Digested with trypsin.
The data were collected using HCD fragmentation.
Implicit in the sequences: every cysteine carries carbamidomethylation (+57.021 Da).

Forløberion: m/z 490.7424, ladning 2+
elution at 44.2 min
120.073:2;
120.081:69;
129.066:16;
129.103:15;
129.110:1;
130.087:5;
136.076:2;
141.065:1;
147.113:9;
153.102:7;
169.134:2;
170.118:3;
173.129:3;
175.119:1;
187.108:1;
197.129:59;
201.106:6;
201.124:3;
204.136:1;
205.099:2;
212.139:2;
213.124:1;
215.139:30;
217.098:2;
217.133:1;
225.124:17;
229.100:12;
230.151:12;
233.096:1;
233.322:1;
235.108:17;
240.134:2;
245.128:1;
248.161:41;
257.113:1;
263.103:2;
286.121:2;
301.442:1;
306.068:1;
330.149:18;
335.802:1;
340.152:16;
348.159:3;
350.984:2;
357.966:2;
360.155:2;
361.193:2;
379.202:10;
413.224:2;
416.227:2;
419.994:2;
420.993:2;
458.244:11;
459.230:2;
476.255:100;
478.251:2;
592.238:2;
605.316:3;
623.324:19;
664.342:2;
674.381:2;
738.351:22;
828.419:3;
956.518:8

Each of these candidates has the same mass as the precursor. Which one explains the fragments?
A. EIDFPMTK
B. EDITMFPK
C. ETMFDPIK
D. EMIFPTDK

The peptide is EIDFPMTK (A). b and y ions matched: 6 for A, 2 for B, 1 for C and 1 for D.

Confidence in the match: high, 99%
Matched peaks:
120.081  imm(F)
129.103  y1-H2O
130.087  y1-NH3
147.113  y1
201.106  internal PM-CO
205.099  internal MT-CO
215.139  a2
217.133  internal FP-CO
225.124  b2-H2O
229.100  internal PM
230.151  y2-H2O
233.096  internal MT
235.108  internal DF-CO
245.128  internal FP
248.161  y2
263.103  internal DF
330.149  internal PMT
340.152  b3-H2O
360.155  internal DFP
361.193  y3-H2O
379.202  y3
458.244  y4-H2O
459.230  y4-NH3
476.255  y4
605.316  y5-H2O
623.324  y5
738.351  y6